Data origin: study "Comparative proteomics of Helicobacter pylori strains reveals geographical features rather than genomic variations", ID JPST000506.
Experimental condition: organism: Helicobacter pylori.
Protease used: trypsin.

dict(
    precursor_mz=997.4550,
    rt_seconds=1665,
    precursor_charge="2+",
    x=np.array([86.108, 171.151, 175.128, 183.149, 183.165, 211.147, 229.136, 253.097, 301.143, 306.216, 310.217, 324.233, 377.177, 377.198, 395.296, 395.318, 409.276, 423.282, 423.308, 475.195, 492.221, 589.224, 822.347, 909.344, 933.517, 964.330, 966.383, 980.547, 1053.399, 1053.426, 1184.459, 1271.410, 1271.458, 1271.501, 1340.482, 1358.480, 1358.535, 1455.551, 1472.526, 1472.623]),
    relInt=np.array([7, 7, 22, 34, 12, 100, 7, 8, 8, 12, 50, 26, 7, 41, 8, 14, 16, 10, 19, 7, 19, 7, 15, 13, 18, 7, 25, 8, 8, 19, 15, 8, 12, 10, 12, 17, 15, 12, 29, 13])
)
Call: IPIVVNSSMSGSSNEDMAR
Estimated confidence: 0.99
Mods: none
Error: -14.6 ppm
Backbone bonds with an ion: 13 of 18
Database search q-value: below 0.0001
Species: Helicobacter pylori
Residues whose order the peaks leave open: I1-P2, S13-E15, M17-R19
What each peak is:
183.149 a2
211.147 b2
229.136 y2-NH3
306.216 b3-H2O
310.217 internal PIV
324.233 b3
377.198 y3
395.296 a4
409.276 internal PIVV
423.308 b4
475.195 y4-NH3
492.221 y4
822.347 y7
909.344 y8
966.383 y9
1053.426 y10
1184.459 y11
1271.501 y12
1340.482 y13-H2O
1358.535 y13
1455.551 y14-NH3
1472.526 y14